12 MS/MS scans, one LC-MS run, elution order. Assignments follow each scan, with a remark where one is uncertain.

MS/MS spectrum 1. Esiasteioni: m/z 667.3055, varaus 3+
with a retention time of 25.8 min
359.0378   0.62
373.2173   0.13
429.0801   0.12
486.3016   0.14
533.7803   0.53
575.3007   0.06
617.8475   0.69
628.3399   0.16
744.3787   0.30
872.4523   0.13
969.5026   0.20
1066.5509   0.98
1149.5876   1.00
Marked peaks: {"y3": 373.22, "y4": 486.30, "y6": 744.38, "y7": 872.45, "y8": 969.50, "y9": 1066.55, "y9^2": 533.78, "y10-H3PO4": 1149.59, "y10-H3PO4^2": 575.30}
First choice: FSDSTSKT[+79.9663]PPQEELPTR
Reliability: likely

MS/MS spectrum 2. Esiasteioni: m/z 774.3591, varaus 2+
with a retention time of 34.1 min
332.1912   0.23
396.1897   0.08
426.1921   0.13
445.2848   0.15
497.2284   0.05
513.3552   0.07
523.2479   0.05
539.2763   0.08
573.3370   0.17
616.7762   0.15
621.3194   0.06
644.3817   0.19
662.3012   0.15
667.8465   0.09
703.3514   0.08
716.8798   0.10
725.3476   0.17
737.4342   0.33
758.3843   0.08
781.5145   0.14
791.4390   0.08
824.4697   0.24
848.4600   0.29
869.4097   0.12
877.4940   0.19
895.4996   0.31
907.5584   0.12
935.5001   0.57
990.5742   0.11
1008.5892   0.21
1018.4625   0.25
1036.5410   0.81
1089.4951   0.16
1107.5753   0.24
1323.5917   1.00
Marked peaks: {"y3": 332.19, "y4": 445.28, "y6": 573.34, "y7": 644.38, "y8": 791.44, "y9": 848.46, "y10": 935.50, "y11": 1036.54, "y12": 1107.58}
First choice: ATS[+79.9663]TATSGFAGAIGQK
Reliability: toss-up
Next best: AT[+79.9663]STATSGFAGAIGQK - toss-up; ATST[+79.9663]ATSGFAGAIGQK - long shot
The fragments leave the site open.

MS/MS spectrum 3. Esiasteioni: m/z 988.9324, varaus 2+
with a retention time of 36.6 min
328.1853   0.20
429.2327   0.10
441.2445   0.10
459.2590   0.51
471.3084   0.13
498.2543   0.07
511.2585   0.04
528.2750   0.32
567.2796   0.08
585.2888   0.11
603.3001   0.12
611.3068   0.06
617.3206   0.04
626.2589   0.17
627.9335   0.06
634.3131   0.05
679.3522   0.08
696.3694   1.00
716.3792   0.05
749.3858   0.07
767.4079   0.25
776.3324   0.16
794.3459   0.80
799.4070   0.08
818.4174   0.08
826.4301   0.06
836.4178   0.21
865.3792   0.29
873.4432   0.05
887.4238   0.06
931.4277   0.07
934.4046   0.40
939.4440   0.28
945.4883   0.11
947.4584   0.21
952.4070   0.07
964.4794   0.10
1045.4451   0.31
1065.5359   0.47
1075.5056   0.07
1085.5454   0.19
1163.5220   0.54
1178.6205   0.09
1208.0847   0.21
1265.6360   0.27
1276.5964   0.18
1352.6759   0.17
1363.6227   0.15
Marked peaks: {"y4": 459.26, "y5": 626.26, "y7": 794.35, "y8": 865.38, "b3": 328.19, "b4": 429.23, "b6": 603.30, "b7": 716.38, "b9": 945.49, "y4-H2O": 441.24, "y5-H3PO4": 528.28, "y7-H3PO4": 696.37, "y7-H2O": 776.33, "y8-H3PO4": 767.41, "y9-H3PO4": 934.40, "y11-H3PO4": 1163.52, "y12-H3PO4": 1276.60, "y13-H3PO4": 1363.62, "b5-H2O": 498.25, "b6-H2O": 585.29, "b8-H2O": 799.41, "b11-H3PO4": 1085.55}
First choice: VLDTSSLTQS[+79.9663]APAS[+79.9663]PTNK
Reliability: very likely
Next best: VLDTSSLT[+79.9663]QSAPAS[+79.9663]PTNK - long shot
The fragments leave the site open.

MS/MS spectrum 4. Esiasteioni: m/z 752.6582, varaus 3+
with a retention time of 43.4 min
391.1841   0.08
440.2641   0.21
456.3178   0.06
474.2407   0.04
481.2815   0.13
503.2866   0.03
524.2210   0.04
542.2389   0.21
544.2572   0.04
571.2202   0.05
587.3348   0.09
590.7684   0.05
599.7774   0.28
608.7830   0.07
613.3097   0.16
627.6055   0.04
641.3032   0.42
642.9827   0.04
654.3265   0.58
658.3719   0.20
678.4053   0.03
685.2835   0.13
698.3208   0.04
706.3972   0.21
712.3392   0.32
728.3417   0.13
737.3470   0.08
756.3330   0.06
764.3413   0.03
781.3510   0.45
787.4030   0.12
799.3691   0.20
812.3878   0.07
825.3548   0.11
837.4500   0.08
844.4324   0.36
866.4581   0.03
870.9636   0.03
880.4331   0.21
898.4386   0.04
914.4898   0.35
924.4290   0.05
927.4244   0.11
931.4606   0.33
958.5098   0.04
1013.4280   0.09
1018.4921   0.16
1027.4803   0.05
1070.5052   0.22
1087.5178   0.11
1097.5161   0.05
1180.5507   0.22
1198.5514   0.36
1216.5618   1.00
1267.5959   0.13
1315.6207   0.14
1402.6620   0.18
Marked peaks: {"y10^2": 542.24, "y11": 1180.55, "y11^2": 590.77, "b7": 781.35, "b7^2": 391.18, "b7-NH3": 764.34}
First choice: SPTMHQVQS[+79.9663]PMLGS[+79.9663]PSGNLK
Reliability: toss-up

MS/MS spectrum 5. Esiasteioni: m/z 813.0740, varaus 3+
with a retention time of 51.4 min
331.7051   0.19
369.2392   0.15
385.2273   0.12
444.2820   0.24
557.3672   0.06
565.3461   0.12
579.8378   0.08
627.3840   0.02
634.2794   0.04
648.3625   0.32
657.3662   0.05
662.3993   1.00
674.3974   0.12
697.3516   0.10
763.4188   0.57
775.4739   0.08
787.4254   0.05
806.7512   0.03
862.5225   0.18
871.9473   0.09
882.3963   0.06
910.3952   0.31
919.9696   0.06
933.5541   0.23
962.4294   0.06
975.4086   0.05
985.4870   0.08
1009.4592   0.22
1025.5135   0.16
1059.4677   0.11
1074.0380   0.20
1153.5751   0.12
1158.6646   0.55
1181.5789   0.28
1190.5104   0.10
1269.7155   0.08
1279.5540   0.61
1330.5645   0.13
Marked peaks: {"y5": 565.35, "y6": 662.40, "y6^2": 331.71, "y8": 862.52, "y9": 933.55, "y11": 1158.66, "y11^2": 579.84, "b11": 1279.55, "b9-H2O": 1059.47, "b10-H2O": 1190.51, "b11-H3PO4": 1181.58}
First choice: VERPPS[+79.9663]PFSMAPQASLPPVPPR
Reliability: very likely

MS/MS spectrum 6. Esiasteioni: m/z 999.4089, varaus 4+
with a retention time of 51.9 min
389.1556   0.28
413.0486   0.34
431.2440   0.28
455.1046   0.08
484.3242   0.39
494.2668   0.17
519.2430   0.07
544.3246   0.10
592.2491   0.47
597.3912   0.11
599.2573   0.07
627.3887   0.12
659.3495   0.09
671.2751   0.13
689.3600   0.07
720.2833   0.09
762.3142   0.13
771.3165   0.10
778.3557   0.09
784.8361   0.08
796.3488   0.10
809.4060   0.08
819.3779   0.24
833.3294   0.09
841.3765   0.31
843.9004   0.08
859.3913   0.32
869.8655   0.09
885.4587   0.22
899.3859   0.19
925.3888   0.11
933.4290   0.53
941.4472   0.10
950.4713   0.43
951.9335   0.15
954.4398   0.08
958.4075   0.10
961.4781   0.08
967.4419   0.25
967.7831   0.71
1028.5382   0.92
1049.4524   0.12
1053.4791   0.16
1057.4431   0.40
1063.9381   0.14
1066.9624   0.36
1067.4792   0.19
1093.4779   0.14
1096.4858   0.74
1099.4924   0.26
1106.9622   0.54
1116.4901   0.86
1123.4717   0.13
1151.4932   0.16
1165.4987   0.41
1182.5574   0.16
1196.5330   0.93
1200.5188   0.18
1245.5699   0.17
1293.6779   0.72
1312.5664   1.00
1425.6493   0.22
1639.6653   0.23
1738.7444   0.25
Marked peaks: {"y3": 431.24, "y4": 544.32, "y5": 659.35, "y6": 819.38, "y7": 933.43, "y8": 1096.49, "y10": 1312.57, "y11": 1425.65, "b5": 592.25, "b16^2": 958.41, "y12-NH3^2": 784.84, "b5-H3PO4": 494.27, "b14-H3PO4^2": 778.36, "b18-H3PO4^2": 1057.44, "b19-H3PO4^2": 1106.96}
First choice: AKS[+79.9663]PQPPVEEEDEHFDDT[+79.9663]VVC[+57.0215]LDTYNC[+57.0215]DLHFK
Reliability: very likely

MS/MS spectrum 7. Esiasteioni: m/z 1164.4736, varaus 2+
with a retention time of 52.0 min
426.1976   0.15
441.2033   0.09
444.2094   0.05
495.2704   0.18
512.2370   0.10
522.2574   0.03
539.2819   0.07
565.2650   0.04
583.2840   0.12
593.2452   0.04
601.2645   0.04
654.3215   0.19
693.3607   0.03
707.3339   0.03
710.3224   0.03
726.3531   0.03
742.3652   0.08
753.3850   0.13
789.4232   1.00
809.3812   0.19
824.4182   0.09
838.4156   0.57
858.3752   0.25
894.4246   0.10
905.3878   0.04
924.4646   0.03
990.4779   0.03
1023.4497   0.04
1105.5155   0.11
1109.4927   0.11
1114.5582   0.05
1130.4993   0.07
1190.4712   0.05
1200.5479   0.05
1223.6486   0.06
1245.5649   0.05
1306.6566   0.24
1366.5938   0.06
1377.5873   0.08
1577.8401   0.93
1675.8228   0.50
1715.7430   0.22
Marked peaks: {"y5": 565.27, "y8": 894.42, "y9": 1023.45, "y10": 1190.47}
First choice: LSLFSDGDSSES[+79.9663]EDTLSSSER
Reliability: toss-up

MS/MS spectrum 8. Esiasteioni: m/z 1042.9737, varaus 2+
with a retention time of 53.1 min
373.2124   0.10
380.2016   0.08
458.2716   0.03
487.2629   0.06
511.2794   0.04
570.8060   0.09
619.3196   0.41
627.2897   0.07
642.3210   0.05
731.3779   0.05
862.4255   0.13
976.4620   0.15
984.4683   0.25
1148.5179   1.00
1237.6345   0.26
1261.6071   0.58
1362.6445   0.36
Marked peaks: {"y3": 373.21, "y4": 487.26, "y6": 731.38, "y7": 862.43, "y10": 1148.52, "y11": 1261.61, "y12": 1362.64, "b9-H2O": 976.46}
First choice: LLS[+79.9663]NSQTLGNDMLMNTPR
Reliability: toss-up
Next best: LLSNS[+79.9663]QTLGNDMLMNTPR - long shot
The fragments leave the site open.

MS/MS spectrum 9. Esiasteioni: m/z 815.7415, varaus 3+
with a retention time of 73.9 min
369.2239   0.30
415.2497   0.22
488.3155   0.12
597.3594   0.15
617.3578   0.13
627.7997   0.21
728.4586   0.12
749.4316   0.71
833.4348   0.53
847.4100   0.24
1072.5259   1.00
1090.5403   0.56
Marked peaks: {"y4": 488.32, "y5": 617.36, "y7": 833.43, "b4": 415.25, "b7": 728.46, "y10-H3PO4": 1090.54, "b6-H2O": 597.36}
First choice: SILTSLLLNSSQSS[+79.9663]TSEETVLR
Reliability: toss-up
Next best: SILTSLLLNSSQS[+79.9663]STSEETVLR - long shot; SILTSLLLNSSQSST[+79.9663]SEETVLR - long shot
The fragments leave the site open.

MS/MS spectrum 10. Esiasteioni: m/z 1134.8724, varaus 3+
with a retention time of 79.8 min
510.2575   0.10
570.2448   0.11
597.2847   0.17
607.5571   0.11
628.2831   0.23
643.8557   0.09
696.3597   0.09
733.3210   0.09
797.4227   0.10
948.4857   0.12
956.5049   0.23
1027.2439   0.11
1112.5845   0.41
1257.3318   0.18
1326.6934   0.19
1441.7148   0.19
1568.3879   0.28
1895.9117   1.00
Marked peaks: {"y4": 510.26, "y5": 597.28, "y6": 696.36, "y8": 956.50, "y10": 1112.58, "y12": 1326.69, "y13": 1441.71, "y17": 1895.91, "y17^2": 948.49}
First choice: NTPVS[+79.9663]PGSTFPDVKPDLEDVDGVLFVSFESK
Reliability: toss-up
Next best: NT[+79.9663]PVSPGSTFPDVKPDLEDVDGVLFVSFESK - long shot; NTPVSPGST[+79.9663]FPDVKPDLEDVDGVLFVSFESK - long shot; NTPVSPGS[+79.9663]TFPDVKPDLEDVDGVLFVSFESK - long shot
The fragments leave the site open.

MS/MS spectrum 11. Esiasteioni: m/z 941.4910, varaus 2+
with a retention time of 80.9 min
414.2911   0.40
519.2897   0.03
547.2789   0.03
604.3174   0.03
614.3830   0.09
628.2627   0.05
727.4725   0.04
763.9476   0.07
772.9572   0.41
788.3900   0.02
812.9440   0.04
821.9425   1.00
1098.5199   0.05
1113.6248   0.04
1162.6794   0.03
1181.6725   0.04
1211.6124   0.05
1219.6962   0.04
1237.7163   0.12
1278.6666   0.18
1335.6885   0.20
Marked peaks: {"y6": 614.38, "y7": 727.47, "y12": 1278.67, "y13": 1335.69, "y16^2": 821.94, "b5": 547.28, "b6": 604.32, "b8": 788.39, "y13-H3PO4": 1237.72, "y16-H3PO4^2": 772.96, "y16-H2O^2": 812.94, "a5": 519.29}
First choice: [-17.0265]-QQPPLGPSSS[+79.9663]LLSLPGLK
Reliability: toss-up
Next best: [-17.0265]-QQPPLGPSS[+79.9663]SLLSLPGLK - toss-up
The fragments leave the site open.

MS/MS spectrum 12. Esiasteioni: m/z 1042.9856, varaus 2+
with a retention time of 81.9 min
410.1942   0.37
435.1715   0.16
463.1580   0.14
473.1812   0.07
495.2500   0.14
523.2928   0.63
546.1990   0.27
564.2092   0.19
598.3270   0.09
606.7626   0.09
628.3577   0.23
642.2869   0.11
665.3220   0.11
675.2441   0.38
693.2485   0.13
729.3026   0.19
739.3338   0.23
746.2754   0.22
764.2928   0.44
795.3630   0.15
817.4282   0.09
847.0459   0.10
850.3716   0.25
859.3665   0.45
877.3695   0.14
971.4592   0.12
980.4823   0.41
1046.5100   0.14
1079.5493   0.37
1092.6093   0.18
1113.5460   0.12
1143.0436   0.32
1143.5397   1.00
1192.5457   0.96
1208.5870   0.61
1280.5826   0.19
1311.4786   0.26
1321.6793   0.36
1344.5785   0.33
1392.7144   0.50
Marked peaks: {"y7": 739.33, "y9": 980.48, "y10": 1079.55, "y11": 1208.59, "y12": 1321.68, "y13": 1392.71, "b4": 463.16, "b5": 564.21, "b6": 693.25, "b7": 764.29, "b8": 877.37, "y8-NH3": 850.37, "b5-H2O": 546.20, "b6-H2O": 675.24, "b7-H2O": 746.28, "b8-H2O": 859.37}
First choice: [-17.0265]-QMGYTEAIEVIQAASS[+79.9663]PVK
Reliability: likely
Next best: [-17.0265]-QMGYTEAIEVIQAAS[+79.9663]SPVK - long shot
The fragments leave the site open.

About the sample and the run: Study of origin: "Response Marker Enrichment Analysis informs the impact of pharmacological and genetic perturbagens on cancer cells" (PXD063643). The sample was sourced from Homo sapiens. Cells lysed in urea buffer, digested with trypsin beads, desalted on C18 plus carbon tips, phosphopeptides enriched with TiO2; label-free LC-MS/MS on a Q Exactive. Recorded for this sample: strain: P31/FUJ; material: acute myeloid leukaemia cell line cells; health: acute myeloid leukaemia; treatment: cytarabine; dose: 2 µM; time: 6 h; extract: phosphopeptide enrichment (TiO2). Digest: trypsin. Which instrument? Q Exactive.